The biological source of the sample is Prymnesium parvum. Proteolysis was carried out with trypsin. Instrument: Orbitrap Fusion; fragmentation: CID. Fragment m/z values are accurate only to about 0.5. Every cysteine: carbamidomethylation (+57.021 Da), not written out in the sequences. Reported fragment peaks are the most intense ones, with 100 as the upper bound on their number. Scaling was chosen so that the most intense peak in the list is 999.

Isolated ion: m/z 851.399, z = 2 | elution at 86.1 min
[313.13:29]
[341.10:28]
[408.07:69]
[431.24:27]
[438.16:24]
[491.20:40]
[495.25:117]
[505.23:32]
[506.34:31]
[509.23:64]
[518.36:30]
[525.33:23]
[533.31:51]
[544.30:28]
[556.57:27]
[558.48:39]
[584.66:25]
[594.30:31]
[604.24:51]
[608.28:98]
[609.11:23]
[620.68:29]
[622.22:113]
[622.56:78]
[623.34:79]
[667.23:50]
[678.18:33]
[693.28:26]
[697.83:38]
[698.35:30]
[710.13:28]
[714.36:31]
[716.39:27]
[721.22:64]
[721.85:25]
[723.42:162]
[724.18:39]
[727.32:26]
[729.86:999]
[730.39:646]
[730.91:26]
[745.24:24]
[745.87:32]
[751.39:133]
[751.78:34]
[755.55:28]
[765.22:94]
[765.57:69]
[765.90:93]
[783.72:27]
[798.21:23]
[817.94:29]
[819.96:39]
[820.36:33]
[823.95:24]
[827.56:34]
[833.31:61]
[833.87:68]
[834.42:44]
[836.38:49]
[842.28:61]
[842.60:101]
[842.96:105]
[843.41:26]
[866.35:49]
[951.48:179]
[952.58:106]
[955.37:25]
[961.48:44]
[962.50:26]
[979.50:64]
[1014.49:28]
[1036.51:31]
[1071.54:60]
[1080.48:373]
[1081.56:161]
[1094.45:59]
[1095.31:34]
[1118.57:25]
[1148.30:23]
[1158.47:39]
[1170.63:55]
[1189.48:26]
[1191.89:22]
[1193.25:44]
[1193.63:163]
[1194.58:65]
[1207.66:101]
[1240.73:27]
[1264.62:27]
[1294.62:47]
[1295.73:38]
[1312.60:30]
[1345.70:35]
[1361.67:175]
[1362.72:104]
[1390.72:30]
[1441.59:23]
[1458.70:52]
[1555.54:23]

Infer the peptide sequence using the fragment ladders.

A neutral mass of 1700.783 Da follows from the precursor at m/z 851.399 with charge 2+.

y series, read from the C-terminus, starting from water plus a proton (19.018):
y 495.25: +476.23 = unidentified residues
y 608.28: +113.03 = L/I
y 723.42: +115.14 = D
y 836.38: +112.96 = L/I
y 951.48: +115.10 = D
y 1080.48: +129.00 = E
y 1193.63: +113.15 = L/I
y 1264.62: +70.99 = A
y 1361.67: +97.05 = P
y 1458.70: +97.03 = P
What is left from the last y ion to MH+: 243.09 = tentatively D + K/Q, or E + N, or G + W, or R + S, order unknown

b ladder, read from the N-terminal end, beginning with a proton (1.007):
b 341.10: +340.09 = unidentified residues
b 438.16: +97.06 = P
b 509.23: +71.07 = A
b 622.22: +112.99 = L/I
b 751.39: +129.17 = E
b 866.35: +114.96 = D
b 979.50: +113.15 = L/I
b 1094.45: +114.95 = D
b 1207.66: +113.21 = L/I
b 1294.62: +86.96 = S
MH+ minus water minus the last b ion: 389.16 = unidentified residues

These steps get as far as [gap 243.09]PPALEDLDLS[gap 389.16], leaving the gaps open. I and L are not distinguished.

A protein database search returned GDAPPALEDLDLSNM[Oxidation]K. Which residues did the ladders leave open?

The gap of 243.09 is GDA, calculated 243.086.
The gap of 389.16 is NM[Oxidation]K, calculated 389.173.
Its calculated mass is 1700.793 Da, and the precursor gives 1700.783.

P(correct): 99%
Annotation:
313.13: a4
341.10: b4
438.16: b5
491.20: b6-H2O
495.25: y4
509.23: b6
594.30: a7
604.24: b7-H2O
608.28: y5
609.11: y5 iso1
622.22: b7
723.42: y6
729.86: y13²⁺
751.39: b8
765.22: y14²⁺
836.38: y7
842.60: precursor-H2O²⁺
866.35: b9
951.48: y8
952.58: y8 iso1
961.48: b10-H2O
962.50: b10-H2O iso1
979.50: b10
1080.48: y9
1081.56: y9 iso1
1094.45: b11
1095.31: b11 iso1
1193.63: y10
1194.58: y10 iso1
1207.66: b12
1264.62: y11
1294.62: b13
1295.73: b13 iso1
1361.67: y12
1362.72: y12 iso1
1390.72: b14-H2O
1458.70: y13